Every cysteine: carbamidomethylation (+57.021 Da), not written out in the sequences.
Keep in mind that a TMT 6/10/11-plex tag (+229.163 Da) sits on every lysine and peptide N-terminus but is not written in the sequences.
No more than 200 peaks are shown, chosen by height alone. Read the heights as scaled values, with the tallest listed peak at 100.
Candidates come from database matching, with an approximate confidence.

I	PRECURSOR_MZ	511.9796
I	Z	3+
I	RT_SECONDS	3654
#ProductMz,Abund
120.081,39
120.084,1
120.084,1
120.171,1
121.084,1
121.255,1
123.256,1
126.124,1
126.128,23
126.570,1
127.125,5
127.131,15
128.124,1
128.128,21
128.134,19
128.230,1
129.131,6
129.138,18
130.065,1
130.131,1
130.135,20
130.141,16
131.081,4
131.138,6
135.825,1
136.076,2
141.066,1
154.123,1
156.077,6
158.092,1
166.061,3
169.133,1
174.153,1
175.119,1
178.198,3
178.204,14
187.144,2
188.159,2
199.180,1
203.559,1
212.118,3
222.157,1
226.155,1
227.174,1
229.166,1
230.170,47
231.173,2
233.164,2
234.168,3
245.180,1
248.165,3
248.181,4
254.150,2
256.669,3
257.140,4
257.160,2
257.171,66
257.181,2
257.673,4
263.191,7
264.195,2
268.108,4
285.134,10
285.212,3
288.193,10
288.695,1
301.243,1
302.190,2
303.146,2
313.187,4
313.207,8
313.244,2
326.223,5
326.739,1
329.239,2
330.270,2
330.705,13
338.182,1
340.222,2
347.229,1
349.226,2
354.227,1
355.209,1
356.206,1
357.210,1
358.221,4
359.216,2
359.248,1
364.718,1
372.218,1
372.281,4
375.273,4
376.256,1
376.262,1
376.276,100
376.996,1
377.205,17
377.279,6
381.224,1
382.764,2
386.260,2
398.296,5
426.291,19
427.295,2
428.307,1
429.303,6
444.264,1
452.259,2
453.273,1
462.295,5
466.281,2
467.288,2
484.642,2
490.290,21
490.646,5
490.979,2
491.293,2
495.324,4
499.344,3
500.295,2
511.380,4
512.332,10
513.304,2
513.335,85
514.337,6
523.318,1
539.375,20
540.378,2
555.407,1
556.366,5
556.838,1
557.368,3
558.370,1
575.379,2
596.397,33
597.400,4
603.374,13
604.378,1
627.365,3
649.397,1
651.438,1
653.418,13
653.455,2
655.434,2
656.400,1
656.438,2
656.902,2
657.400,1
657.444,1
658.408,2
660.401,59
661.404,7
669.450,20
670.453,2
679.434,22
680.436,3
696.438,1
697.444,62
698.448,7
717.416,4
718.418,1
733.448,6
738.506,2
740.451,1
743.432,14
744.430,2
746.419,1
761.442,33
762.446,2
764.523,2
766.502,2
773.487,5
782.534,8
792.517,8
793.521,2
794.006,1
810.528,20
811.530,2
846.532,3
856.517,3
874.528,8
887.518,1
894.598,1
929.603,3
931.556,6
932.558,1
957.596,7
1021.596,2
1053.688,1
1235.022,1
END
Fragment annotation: 120.081 = imm. F, 126.124 = reporter ion, 126.128 = reporter ion, 127.125 = reporter ion, 127.131 = reporter ion, 128.124 = reporter ion, 128.128 = reporter ion, 128.134 = reporter ion, 129.131 = reporter ion, 129.138 = reporter ion, 130.131 = reporter ion, 130.135 = reporter ion, 130.141 = reporter ion, 131.138 = reporter ion, 199.180 = internal-LI-CO, 227.174 = internal-LI, 230.170 = cleaved tag, 231.173 = cleaved tag isotope, 257.140 = internal-FH-CO, 257.171 = y2 2+, 257.673 = y2 2+ isotope, 285.134 = internal-FH, 330.705 = y3 2+, 359.248 = y1-NH3, 376.276 = y1, 377.205 = b1, 377.279 = y1 isotope, 426.291 = b2-CH4SO, 427.295 = b2-CH4SO isotope, 462.295 = a2, 466.281 = y6 2+, 490.290 = b2, 490.646 = p-CH4SO 3+, 490.979 = p-CH4SO 3+ isotope, 491.293 = b2 isotope, 495.324 = y2-H2O, 539.375 = b3-CH4SO, 540.378 = b3-CH4SO isotope, 575.379 = a3, 596.397 = b4-CH4SO, 597.400 = b4-CH4SO isotope, 603.374 = b3, 604.378 = b3 isotope, 660.401 = b4, 661.404 = b4 isotope, 697.444 = b5-CH4SO, 698.448 = b5-CH4SO isotope, 733.448 = a5, 743.432 = b5-H2O, 744.430 = b5-H2O isotope, 761.442 = b5, 762.446 = b5 isotope, 773.487 = y4, 810.528 = b6-CH4SO, 811.530 = b6-CH4SO isotope, 846.532 = a6, 856.517 = b6-H2O, 874.528 = b6, 931.556 = y6, 932.558 = y6 isotope, 957.596 = b7-CH4SO, 1021.596 = b7
Suggested sequence: M[Oxidation]LIGTIFHK
How sure: 99%
PTMs: oxidation on M1
Elemental formula: C66[13C]8H122N14[15N]2O16S
Mass error: +1.0 ppm
Explained intensity: 66%
From protein: Serum paraoxonase/lactonase 3 (Pon3, Q62087)
Taxon: Mus musculus

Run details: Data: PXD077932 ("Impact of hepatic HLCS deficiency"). The sample material stems from Mus musculus. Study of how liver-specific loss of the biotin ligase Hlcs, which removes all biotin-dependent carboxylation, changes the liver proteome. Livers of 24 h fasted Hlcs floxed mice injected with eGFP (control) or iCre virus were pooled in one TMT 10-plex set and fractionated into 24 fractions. Conditions of this sample: run type: fraction series; material: liver; genotype: Hlcs floxed; time: 24 h fasted; tmt mix: eGFP-injected control and iCre-injected Hlcs liver knockout; fraction: 24. Digestion was done with trypsin. The instrument was Orbitrap Fusion Lumos, and the fragmentation method was HCD.